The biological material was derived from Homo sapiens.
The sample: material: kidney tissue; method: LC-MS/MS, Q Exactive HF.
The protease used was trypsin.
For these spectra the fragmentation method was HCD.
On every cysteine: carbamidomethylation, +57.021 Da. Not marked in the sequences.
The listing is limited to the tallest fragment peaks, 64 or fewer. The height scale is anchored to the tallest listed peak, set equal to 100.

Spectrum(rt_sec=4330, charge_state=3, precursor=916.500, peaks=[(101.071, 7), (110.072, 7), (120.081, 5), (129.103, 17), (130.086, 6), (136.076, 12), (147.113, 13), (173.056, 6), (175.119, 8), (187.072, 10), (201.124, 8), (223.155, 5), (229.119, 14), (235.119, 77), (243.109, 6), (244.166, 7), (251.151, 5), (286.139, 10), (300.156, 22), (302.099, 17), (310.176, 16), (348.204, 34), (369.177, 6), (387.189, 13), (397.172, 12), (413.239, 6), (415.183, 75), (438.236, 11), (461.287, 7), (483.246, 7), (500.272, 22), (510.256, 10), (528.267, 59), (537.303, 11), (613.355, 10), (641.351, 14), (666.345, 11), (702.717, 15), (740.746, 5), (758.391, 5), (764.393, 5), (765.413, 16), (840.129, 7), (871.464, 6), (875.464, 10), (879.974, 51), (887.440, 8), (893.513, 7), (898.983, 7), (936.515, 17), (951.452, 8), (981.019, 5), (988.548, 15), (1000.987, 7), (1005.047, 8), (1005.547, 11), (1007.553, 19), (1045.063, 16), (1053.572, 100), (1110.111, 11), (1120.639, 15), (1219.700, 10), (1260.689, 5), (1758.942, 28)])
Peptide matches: {"LDGEIIPHIPANQEVLNKVEVQYK picked at isotope +1": "very likely, 90%"}
Elemental formula: C124H200N32O38
Calculated monoisotopic mass: 2745.4701 Da
Explained intensity: 90%
Taxon: Homo sapiens
Identified fragments: imm(Q) (101.071), imm(H) (110.072), y(1)-H2O (129.103), y(1)-NH3 (130.086), imm(Y) (136.076), y(1) (147.113), int DG (173.056), int GE (187.072), a(2) (201.124), int HI-CO (223.155), b(2) (229.119), int PH (235.119), int NQ (243.109), int HI (251.151), b(3) (286.139), int GEI (300.156), int DGE (302.099), y(2) (310.176), int IPH (348.204), a(4) (387.189), b(4)-H2O (397.172), int GEII (413.239), b(4) (415.183), y(3) (438.236), int IIPH (461.287), a(5) (500.272), b(5)-H2O (510.256), b(5) (528.267), y(4) (537.303), a(6) (613.355), b(6) (641.351), y(5) (666.345), b(14)++ (764.393), y(6) (765.413), y(22)+++ (840.129), y(15)-NH3++ (871.464), b(8) (875.464), y(15)++ (879.974), y(7) (893.513), y(16)++ (936.515), b(9) (988.548), y(17)++ (1005.047), y(17)++ M+1 (1005.547), y(8) (1007.553), y(18)-NH3++ (1045.063), y(18)++ (1053.572), y(19)++ (1110.111), y(9) (1120.639), y(10) (1219.700), y(15) (1758.942)